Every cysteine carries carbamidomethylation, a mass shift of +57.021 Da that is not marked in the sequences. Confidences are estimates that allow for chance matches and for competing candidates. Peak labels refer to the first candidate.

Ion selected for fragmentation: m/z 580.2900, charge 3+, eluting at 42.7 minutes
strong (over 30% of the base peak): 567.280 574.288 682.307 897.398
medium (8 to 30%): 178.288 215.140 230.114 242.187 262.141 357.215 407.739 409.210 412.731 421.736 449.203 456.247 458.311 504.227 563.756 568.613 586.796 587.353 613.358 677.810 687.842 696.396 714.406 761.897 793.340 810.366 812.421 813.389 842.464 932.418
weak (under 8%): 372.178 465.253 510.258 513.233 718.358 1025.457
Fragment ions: 262.141 -> y2, 409.210 -> y3, 510.258 -> y4, 567.280 -> y5, 682.307 -> y6, 810.366 -> y7, 897.398 -> y8, 449.203 -> y8++, 1025.457 -> y9, 513.233 -> y9++, 563.756 -> y10++, 813.389 -> y14++, 242.187 -> b2, 357.215 -> b3, 613.358 -> b5, 714.406 -> b6, 842.464 -> b7, 421.736 -> b7++, 465.253 -> b8++, 586.796 -> b10++, 793.340 -> y7-NH3, 504.227 -> y9-H2O++, 696.396 -> b6-H2O, 412.731 -> b7-H2O++, 456.247 -> b8-H2O++, 574.288 -> precursor-H2O+++, 230.114 -> internal-TQ, 372.178 -> internal-DLE(me)
Leading candidate: LKDLE(me)TQSQDGTFDK
How sure: fairly high
Molecular formula: C74H119N19O29
Precursor mass error: +3.5 ppm
Matched intensity: 77%
Cleavages seen: 12 of 14
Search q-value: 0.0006
Protein: Small ribosomal subunit protein uS2 (rpsB, P0A7V2)
Location: 114-128
Organism: Escherichia coli

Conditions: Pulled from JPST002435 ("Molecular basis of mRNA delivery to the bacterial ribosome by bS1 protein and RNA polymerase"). Organism of origin: Escherichia coli. The proteins underwent trypsin digestion. Precursors were fragmented using HCD; instrument: Orbitrap Fusion Lumos.